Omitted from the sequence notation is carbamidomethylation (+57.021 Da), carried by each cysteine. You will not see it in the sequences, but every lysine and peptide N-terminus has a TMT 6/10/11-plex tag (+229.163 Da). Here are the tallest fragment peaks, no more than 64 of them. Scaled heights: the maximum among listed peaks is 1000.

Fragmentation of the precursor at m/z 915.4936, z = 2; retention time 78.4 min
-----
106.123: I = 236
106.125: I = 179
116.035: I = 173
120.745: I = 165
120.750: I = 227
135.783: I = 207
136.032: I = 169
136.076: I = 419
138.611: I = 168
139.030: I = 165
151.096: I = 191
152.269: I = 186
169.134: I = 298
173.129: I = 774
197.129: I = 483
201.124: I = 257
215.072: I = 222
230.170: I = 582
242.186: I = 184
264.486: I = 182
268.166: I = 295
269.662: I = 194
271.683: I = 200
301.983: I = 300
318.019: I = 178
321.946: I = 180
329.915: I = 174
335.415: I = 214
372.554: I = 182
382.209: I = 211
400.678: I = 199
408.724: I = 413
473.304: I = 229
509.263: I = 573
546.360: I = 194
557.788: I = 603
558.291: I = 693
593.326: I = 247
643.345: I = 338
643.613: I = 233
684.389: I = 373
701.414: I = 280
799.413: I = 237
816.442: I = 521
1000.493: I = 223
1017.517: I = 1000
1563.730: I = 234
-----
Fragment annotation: 116.035 (y1-H2O), 230.170 (cleaved tag), 268.166 (int PVA), 382.209 (int NPVA), 473.304 (b2), 509.263 (b7++), 557.788 (b8++), 558.291 (b8++ 13C), 684.389 (b4-NH3), 701.414 (b4), 799.413 (b5-NH3), 816.442 (b5), 1000.493 (b7-NH3), 1017.517 (b7)
Best hit: SRLDDSNPVAVISID
P(correct): 0.90
PTMs: only the fixed ones
Mass error: -0.4 ppm
Backbone bonds with an ion: 5 of 14
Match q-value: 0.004
Protein match: SUMO-activating enzyme subunit (Uba2, Q7KJV6)
Species: Drosophila melanogaster
Observed mass: 1828.973 Da
Order not shown by the fragments: S1-R2, L3-D4, S6-N7, V9-D15

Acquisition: Sample species: Drosophila melanogaster. Sample conditions: material: whole embryos; time: 3-5 h after egg laying (post-MZT); extract: iPOND streptavidin pull-down of EdU-labelled nascent chromatin; multiplexed conditions: EdU pulse and thymidine chase replicates. The digestion used trypsin. Fragmentation mode: HCD.